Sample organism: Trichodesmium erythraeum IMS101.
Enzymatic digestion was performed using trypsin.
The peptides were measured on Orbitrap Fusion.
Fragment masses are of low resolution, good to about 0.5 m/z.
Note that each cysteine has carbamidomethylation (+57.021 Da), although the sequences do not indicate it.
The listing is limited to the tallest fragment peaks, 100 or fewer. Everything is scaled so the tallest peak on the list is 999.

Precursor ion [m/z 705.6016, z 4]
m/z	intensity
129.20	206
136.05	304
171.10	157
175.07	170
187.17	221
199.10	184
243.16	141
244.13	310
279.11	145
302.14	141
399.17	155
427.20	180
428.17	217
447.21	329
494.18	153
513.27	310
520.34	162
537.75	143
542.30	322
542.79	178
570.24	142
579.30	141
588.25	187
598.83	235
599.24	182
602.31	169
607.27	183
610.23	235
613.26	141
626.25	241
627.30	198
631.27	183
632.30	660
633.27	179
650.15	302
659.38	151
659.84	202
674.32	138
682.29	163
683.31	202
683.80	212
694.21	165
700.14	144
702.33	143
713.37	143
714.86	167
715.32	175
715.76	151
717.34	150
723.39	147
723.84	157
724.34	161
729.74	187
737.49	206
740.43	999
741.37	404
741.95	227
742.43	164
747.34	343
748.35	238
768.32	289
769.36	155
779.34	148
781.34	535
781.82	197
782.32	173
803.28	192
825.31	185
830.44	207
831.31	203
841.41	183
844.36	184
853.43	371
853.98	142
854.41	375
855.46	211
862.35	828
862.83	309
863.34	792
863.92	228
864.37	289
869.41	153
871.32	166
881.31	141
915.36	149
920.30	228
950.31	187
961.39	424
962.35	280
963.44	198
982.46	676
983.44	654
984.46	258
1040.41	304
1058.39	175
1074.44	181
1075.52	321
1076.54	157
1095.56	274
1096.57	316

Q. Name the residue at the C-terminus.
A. Arginine (R)

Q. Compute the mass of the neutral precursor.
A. The m/z less the proton mass (1.00728), all multiplied by 4, is 2818.377 Da.

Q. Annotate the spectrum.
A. y1 +R at 175.07; y4 +NTG at 447.21; y6 +GK at 632.30; y7 +D at 747.34; y8 +D at 862.35; y9 +V at 961.39; y10 +L at 1074.44; y12 2+ +GE at 631.27; y13 2+ +G at 659.38; y14 2+ +E at 723.84; y15 2+ +D at 781.34; y16 2+ +Y at 862.83; y19 2+ +LEI at 1040.41; b4 at 513.27; b5 +L at 626.25; b6 +N at 740.43; b7 +L at 853.43; b7 2+ at 427.20; b8 +E at 982.46; b9 +I at 1095.56; y8-H2O at 844.36; b6-NH3 at 723.39; imm(Y) at 136.05; y6 M+1 at 633.27; b6 M+1 at 741.37; y9 M+1 at 962.35

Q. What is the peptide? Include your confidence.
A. LRQDLNLEIYDEGGELVDDGKNTGR, 99%

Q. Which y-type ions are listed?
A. y1, y4, y6, y7, y8, y9, y10, y12, y13, y14, y15, y16 and y19.